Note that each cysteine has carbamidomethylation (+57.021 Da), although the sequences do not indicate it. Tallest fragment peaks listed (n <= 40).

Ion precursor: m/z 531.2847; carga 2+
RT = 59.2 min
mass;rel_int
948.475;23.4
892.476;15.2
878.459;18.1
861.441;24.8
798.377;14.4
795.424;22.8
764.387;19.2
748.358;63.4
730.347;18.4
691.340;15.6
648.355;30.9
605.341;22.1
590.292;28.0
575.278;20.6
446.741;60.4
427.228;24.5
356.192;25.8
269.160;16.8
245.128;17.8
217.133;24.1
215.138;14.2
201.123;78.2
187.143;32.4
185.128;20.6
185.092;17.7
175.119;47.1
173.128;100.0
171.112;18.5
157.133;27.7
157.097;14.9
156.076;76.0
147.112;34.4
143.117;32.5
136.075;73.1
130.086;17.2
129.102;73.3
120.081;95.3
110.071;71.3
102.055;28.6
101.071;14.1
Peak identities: 156.08 -> y1+; 269.16 -> y2+; 356.19 -> y3+; 427.23 -> y4+; 590.29 -> y5+; 691.34 -> y6+; 748.36 -> y7+; 861.44 -> y8+; 948.48 -> y9+; 201.12 -> b2+; 730.35 -> y7-H2O+; 173.13 -> a2+; 143.12 -> LG-CO internal; 171.11 -> LG internal; 110.07 -> H immonium; 136.08 -> Y immonium
Hits:
  LSLGTYASLH, 99%
Modified residues: none; Chemical formula: C48H76N12O15; Precursor mass error: -0.4 ppm; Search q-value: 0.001; Source protein: LIM domain and actin-binding protein 1 (LIMA1, Q9UHB6); Taxon: Homo sapiens; Cleavage: one end was not made by the enzyme; Order not shown by the fragments: none

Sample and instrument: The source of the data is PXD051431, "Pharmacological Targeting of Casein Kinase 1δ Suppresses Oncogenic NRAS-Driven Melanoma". The sample material stems from Homo sapiens. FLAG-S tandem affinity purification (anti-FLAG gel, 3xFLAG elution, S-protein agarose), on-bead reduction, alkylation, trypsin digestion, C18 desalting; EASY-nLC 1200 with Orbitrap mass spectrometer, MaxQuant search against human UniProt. Conditions of this sample: material: cells; treatment: bait: FLAG-S-USP46; extract: tandem affinity purification (anti-FLAG then S-protein). Enzyme used for proteolysis: trypsin. Note that the data were acquired on Q Exactive with HCD fragmentation.